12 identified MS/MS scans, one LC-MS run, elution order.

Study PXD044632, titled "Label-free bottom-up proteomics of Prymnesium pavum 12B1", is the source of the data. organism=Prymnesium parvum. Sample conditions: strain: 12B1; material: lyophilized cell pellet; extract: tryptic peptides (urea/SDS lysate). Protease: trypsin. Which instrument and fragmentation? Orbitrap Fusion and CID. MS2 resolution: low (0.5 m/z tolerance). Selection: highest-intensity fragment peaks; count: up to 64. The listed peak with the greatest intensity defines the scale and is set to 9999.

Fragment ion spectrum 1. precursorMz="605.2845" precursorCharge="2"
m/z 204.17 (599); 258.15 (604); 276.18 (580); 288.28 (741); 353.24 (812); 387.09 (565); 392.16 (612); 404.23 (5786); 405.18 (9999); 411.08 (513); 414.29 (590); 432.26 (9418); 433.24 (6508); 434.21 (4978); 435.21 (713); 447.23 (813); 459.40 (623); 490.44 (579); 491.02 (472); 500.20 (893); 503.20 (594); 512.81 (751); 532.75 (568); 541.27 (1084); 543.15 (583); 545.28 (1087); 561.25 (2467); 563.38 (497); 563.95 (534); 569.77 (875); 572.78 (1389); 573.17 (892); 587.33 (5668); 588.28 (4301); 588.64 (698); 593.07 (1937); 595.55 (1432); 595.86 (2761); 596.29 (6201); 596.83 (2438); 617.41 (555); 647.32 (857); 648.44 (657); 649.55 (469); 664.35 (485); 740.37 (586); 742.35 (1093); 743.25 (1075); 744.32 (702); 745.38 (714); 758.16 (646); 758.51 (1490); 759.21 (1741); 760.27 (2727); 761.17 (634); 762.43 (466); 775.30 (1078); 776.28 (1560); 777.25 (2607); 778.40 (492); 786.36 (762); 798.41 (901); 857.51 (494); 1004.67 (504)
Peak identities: 353.24: b3, 392.16: y3, 503.20: y4-H2O, 543.15: b5-H2O, 561.25: b5, 596.29: precursor-H2O++, 786.36: y6, 857.51: y7
Best candidate: (-17.03)-QLQAHQENMK
Reliability: 90%
Calculated mass: 1208.5608 Da | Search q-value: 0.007 | Organism: Prymnesium parvum

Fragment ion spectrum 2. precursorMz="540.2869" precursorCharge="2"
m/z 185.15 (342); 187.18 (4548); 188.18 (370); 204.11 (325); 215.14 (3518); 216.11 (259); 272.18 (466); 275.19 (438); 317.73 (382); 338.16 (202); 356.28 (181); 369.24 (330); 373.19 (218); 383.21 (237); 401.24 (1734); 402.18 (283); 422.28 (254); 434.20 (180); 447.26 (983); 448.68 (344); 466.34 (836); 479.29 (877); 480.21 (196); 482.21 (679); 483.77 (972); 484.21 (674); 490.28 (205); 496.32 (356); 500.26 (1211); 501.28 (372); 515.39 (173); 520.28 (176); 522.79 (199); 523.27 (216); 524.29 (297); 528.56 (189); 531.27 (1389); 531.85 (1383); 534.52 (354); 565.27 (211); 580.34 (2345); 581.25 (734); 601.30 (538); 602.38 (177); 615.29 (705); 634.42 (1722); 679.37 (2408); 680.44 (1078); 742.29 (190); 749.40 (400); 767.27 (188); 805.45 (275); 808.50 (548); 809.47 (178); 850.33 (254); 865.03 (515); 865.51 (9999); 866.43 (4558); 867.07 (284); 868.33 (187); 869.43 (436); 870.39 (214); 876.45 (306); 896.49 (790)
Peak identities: 187.18: a2, 204.11: y2, 215.14: b2, 272.18: b3, 275.19: y3, 373.19: a4, 383.21: b4-H2O, 401.24: b4, 402.18: b4 isotope, 422.28: y4, 479.29: y5, 480.21: y5 isotope, 482.21: b5-H2O, 500.26: b5, 501.28: b5 isotope, 531.27: precursor-H2O++, 580.34: y6, 581.25: y6 isotope, 601.30: b6, 602.38: b6 isotope, 679.37: y7, 680.44: y7 isotope, 805.45: b8, 808.50: y8, 809.47: y8 isotope, 865.51: y9, 866.43: y9 isotope, 876.45: b9
Best candidate: TLGEVTGFAGK
Reliability: 99%
Calculated mass: 1078.5659 Da | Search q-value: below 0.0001 | Organism: Prymnesium parvum

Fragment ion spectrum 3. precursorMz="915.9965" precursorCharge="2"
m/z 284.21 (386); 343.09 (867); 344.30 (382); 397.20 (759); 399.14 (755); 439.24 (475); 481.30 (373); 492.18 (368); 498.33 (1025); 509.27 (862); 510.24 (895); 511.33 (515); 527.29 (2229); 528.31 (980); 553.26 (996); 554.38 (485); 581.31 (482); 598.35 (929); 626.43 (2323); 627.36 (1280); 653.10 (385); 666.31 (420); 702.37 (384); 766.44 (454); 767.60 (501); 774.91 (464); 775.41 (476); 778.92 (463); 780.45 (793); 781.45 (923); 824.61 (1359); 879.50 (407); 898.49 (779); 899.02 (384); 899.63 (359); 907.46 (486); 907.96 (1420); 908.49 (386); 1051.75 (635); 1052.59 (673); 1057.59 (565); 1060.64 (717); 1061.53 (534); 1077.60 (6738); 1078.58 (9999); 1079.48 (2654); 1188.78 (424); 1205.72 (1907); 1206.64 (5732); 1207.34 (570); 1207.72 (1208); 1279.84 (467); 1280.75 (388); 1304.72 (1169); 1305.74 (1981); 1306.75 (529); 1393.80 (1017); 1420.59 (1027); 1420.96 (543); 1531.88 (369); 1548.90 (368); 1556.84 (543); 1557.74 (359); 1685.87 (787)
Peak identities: 284.21: b3, 439.24: y3, 509.27: b5-H2O, 510.24: b5-NH3, 527.29: b5, 528.31: b5 isotope, 553.26: y4, 554.38: y4 isotope, 598.35: a6, 626.43: b6, 653.10: y11++, 666.31: y5, 780.45: y6, 879.50: y7, 907.96: precursor-NH3++, 1051.75: b10, 1060.64: y9-NH3, 1061.53: y9-NH3 isotope, 1077.60: y9, 1205.72: y10, 1304.72: y11
Best candidate: ALVQDVKPTVNINYEK
Reliability: 99%
Calculated mass: 1829.9887 Da | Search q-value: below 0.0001 | Organism: Prymnesium parvum

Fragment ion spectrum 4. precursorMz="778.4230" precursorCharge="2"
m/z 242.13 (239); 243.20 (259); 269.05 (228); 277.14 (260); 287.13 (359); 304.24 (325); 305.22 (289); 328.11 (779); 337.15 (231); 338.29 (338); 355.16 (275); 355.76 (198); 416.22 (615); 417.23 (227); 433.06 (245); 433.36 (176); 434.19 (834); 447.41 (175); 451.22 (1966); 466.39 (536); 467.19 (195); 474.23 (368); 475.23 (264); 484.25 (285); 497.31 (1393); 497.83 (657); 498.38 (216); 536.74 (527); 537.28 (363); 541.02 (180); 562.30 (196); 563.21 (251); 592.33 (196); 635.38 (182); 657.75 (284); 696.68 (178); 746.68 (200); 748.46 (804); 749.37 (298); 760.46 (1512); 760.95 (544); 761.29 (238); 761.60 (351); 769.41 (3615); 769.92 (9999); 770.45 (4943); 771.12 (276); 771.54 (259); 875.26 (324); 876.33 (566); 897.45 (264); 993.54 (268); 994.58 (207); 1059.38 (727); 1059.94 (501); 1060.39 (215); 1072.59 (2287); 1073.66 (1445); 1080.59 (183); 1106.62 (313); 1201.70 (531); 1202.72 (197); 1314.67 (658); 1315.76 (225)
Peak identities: 242.13: b2, 287.13: y3-H2O, 337.15: b3-H2O, 338.29: b3-NH3, 355.16: b3, 416.22: y4-NH3, 417.23: y4-NH3 isotope, 433.06: y4, 466.39: b4-H2O, 484.25: b4, 562.30: y5, 563.21: b5-H2O, 748.46: y6, 749.37: y6 isotope, 769.92: precursor-H2O++, 876.33: y7, 1072.59: y9, 1073.66: y9 isotope, 1106.62: b9-NH3, 1201.70: y10, 1202.72: y10 isotope, 1314.67: y11, 1315.76: y11 isotope
Best candidate: QLLEPVKWEQGTK
Reliability: 99%
Calculated mass: 1554.8406 Da | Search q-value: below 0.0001

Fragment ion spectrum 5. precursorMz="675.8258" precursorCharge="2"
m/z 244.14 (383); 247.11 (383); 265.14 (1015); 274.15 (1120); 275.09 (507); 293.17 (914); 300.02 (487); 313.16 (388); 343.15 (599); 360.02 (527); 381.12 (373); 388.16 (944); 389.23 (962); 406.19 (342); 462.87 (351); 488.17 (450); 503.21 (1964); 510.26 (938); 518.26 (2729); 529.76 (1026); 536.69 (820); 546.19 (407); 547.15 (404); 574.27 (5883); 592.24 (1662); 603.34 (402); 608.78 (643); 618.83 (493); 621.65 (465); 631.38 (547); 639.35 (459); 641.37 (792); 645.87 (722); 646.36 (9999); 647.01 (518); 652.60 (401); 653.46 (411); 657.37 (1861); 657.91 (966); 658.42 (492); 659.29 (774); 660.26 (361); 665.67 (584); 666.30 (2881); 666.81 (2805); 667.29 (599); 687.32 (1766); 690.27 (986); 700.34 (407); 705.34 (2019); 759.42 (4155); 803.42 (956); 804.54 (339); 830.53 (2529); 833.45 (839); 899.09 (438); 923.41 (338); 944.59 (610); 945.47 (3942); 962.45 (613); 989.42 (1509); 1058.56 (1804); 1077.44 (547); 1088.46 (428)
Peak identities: 265.14: a2, 274.15: y2, 293.17: b2, 388.16: b3-H2O, 389.23: y3, 406.19: b3, 503.21: b4-H2O, 518.26: y4, 529.76: y9++, 574.27: b5-H2O, 592.24: b5, 646.36: y5, 666.81: precursor-H2O++, 687.32: b6-H2O, 705.34: b6, 759.42: y6, 830.53: y7, 833.45: b7, 944.59: b8-H2O, 945.47: y8, 962.45: b8, 1058.56: y9, 1077.44: b9
Best candidate: EYIDAIQEDVR
Reliability: 99%
Calculated mass: 1349.6463 Da | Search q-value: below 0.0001 | Organism: Prymnesium parvum

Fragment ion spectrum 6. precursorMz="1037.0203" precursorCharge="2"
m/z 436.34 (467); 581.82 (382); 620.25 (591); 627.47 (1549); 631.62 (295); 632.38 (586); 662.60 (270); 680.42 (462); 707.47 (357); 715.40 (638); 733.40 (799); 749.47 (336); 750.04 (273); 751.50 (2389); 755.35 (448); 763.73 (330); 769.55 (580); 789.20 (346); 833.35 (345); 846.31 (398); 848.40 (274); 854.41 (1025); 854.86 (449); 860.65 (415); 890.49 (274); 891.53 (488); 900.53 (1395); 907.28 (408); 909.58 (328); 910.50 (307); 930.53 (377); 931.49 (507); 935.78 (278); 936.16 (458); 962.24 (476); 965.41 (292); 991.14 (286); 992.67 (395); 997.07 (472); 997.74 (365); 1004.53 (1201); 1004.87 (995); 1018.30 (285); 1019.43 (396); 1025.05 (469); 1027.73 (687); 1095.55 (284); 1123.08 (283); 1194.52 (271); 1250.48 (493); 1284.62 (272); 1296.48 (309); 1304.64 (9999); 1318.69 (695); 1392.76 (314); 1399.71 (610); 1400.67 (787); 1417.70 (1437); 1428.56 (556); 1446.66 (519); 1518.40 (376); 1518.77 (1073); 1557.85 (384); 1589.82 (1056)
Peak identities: 627.47: y5, 751.50: b8-H2O, 755.35: y6, 769.55: b8, 900.53: y15++, 936.16: y16++, 1304.64: y10, 1318.69: b12, 1399.71: y11-H2O, 1400.67: y11-NH3, 1417.70: y11, 1446.66: b13, 1518.77: y12, 1589.82: y13
Best candidate: TTAPIATLPYC(+57.02)EQPNQLR
Reliability: 90%
Calculated mass: 2072.0361 Da | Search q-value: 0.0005 | Organism: Prymnesium parvum

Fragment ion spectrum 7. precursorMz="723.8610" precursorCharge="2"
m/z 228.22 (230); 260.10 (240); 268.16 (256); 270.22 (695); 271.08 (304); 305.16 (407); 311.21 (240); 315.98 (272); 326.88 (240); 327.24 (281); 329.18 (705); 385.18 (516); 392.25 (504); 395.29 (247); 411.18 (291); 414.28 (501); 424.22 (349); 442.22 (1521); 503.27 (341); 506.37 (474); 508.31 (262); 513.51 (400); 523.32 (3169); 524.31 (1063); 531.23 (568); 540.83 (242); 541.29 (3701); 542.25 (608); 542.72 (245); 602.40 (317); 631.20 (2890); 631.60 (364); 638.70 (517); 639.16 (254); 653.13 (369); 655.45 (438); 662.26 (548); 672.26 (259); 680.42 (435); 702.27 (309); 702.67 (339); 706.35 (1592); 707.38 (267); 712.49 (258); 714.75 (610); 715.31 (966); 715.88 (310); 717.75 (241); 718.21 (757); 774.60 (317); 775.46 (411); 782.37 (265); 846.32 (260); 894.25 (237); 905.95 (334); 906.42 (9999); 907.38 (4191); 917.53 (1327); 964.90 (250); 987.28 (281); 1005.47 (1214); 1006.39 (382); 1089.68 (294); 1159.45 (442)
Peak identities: 311.21: b3-H2O, 329.18: b3, 414.28: a4, 424.22: b4-H2O, 442.22: b4, 503.27: y9++, 508.31: y4, 523.32: b5-H2O, 541.29: b5, 542.25: b5 isotope, 906.42: y8, 907.38: y8 isotope, 1005.47: y9, 1006.39: y9 isotope
Best candidate: TINLVPDDAGFER
Reliability: 90%
Calculated mass: 1445.7151 Da | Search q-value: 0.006 | Organism: Prymnesium parvum

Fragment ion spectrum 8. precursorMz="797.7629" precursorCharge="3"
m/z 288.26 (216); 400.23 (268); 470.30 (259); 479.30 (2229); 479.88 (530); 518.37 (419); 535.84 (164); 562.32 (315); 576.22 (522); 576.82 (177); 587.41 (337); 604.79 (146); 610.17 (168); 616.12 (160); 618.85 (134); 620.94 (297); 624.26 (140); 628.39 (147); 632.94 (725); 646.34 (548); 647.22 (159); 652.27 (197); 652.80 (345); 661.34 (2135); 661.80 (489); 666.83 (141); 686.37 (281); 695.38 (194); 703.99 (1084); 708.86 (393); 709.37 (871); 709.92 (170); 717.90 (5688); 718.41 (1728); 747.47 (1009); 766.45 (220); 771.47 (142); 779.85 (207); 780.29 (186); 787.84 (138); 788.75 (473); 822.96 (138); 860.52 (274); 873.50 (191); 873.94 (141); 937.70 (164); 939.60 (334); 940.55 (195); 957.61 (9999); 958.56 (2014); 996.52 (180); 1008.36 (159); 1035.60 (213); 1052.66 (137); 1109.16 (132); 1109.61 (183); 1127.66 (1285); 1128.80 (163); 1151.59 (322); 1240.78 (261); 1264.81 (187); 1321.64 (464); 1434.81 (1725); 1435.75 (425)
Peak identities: 288.26: y2, 400.23: b4, 479.30: b5-H2O or y8++, 518.37: y4, 576.22: b11++, 620.94: y11++, 632.94: b12++, 646.34: y5, 647.22: y5 isotope, 661.34: b13++, 709.37: b14-NH3++ or b14-H2O++, 717.90: b14++, 747.47: y6, 766.45: b15++, 860.52: y7, 957.61: y8, 958.56: y8 isotope, 1127.66: y10, 1128.80: y10 isotope, 1151.59: b11, 1240.78: y11, 1321.64: b13, 1434.81: b14, 1435.75: b14 isotope
Best candidate: DVANPSPDKNIIGIPLTQTELR
Reliability: 99%
Calculated mass: 2390.2805 Da | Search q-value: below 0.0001 | Organism: Prymnesium parvum

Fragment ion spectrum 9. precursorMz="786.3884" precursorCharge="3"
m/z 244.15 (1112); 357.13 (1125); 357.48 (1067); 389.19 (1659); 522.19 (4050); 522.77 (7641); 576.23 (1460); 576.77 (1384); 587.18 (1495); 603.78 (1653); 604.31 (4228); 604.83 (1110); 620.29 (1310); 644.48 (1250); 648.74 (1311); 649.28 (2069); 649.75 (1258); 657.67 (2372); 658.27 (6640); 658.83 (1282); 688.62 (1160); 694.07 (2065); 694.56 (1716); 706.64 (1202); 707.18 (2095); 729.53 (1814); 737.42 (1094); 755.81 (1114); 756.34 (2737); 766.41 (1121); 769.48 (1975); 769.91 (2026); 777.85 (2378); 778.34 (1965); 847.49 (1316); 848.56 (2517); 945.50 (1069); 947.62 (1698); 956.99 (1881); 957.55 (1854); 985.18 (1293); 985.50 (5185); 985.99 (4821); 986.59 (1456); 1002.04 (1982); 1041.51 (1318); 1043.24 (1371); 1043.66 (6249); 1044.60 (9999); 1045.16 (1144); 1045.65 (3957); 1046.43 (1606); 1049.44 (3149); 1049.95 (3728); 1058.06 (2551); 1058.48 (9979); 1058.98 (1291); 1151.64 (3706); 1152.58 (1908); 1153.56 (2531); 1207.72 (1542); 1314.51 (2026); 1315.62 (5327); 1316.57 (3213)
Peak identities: 244.15: y2, 357.13: y3, 522.77: y11++, 576.23: b10++ or a5, 603.78: y12++, 604.31: b5, 658.27: b11++, 706.64: b12++, 756.34: b13++, 847.49: y9, 1043.66: y11, 1151.64: b10, 1152.58: b10 isotope, 1314.51: b11
Best candidate: TFSHMTSPYVYPVGGFGTALPK
Reliability: 90%
Calculated mass: 2356.1562 Da | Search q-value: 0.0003 | Organism: Prymnesium parvum

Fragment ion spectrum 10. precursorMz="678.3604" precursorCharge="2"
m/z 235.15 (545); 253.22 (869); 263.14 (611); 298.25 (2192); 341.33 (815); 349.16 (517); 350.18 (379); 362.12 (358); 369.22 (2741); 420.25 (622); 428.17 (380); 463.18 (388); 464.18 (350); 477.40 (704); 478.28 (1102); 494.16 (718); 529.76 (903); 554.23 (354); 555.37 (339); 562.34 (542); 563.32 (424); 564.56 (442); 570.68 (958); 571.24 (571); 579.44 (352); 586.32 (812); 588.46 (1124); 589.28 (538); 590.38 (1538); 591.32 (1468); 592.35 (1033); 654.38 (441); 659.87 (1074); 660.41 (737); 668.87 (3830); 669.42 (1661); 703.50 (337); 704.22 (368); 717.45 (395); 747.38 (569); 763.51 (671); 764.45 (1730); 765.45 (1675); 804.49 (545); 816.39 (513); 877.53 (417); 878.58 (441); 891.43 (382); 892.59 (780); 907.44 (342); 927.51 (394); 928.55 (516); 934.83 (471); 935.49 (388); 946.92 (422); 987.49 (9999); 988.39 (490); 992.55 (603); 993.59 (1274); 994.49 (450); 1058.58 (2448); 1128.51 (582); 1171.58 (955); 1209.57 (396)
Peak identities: 298.25: b3, 341.33: a4, 369.22: b4, 529.76: y9++, 579.44: b6, 586.32: y10++, 591.32: y4, 668.87: precursor-H2O++, 747.38: b8-H2O, 987.49: y8, 988.39: y8 isotope, 1058.58: y9, 1171.58: y10, 1209.57: b11
Best candidate: ALLAPLDAEWEK
Reliability: 99%
Calculated mass: 1354.7133 Da | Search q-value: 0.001 | Organism: Prymnesium parvum

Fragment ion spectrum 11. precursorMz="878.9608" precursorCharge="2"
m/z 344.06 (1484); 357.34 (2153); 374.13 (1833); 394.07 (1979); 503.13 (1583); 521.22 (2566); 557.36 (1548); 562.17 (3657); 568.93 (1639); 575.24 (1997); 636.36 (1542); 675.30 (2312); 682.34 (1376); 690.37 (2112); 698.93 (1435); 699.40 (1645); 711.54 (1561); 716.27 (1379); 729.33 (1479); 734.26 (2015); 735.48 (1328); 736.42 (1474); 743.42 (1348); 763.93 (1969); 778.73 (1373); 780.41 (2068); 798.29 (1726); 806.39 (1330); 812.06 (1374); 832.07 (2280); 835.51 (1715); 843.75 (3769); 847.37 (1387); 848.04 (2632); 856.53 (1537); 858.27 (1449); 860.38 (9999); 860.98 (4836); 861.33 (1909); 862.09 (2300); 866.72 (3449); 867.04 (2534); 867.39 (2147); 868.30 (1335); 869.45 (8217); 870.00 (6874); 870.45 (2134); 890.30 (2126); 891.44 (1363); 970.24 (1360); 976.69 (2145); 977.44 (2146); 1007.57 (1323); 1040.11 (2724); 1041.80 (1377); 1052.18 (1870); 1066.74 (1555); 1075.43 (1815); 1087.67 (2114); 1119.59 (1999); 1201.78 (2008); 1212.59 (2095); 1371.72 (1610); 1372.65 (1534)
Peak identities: 357.34: y3 or b4, 557.36: y5, 736.42: y15++, 867.39: b10-H2O, 868.30: b10-H2O isotope, 870.00: precursor-H2O++, 1087.67: y10, 1201.78: y11
Best candidate: GLDAAGANNTPFALSLPK
Reliability: 90%
Calculated mass: 1755.9155 Da | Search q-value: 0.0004 | Organism: Prymnesium parvum

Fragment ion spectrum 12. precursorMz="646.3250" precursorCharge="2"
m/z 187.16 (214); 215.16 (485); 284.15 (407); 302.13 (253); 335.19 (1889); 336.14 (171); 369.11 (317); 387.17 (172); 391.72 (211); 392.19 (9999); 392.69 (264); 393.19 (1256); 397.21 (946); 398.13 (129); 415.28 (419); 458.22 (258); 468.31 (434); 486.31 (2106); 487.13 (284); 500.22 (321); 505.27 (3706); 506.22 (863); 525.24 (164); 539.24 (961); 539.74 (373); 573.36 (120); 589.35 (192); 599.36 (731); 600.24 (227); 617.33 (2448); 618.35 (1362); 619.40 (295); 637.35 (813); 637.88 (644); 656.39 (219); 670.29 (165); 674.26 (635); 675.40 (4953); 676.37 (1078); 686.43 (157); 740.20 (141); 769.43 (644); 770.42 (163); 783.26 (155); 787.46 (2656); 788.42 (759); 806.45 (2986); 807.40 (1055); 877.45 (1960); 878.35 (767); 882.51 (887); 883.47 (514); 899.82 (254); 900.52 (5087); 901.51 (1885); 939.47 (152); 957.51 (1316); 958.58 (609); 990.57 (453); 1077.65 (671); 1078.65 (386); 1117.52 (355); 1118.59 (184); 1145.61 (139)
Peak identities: 187.16: a2, 215.16: b2, 284.15: b3-H2O, 302.13: b3, 335.19: y2, 392.19: y3, 397.21: b4-H2O, 398.13: b4-H2O isotope, 415.28: b4, 458.22: a5, 468.31: b5-H2O, 486.31: b5, 487.13: b5 isotope, 505.27: y4, 506.22: y4 isotope, 539.24: y10++, 599.36: b6-H2O, 600.24: b6-H2O isotope, 617.33: b6, 618.35: y5, 619.40: y5 isotope, 637.35: precursor-H2O++, 656.39: b7-H2O, 674.26: b7, 675.40: y6, 676.37: y6 isotope, 769.43: b8-H2O, 787.46: b8, 806.45: y7, 807.40: y7 isotope, 877.45: y8, 878.35: y8 isotope, 882.51: b9-H2O, 883.47: b9-H2O isotope, 900.52: b9, 901.51: b9 isotope, 957.51: b10, 958.58: b10 isotope, 990.57: y9, 1077.65: y10, 1078.65: y10 isotope, 1117.52: b11, 1118.59: b11 isotope
Best candidate: DVSLAMGLLGC(+57.02)R
Reliability: 99%
Calculated mass: 1290.6424 Da | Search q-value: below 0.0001 | Organism: Prymnesium parvum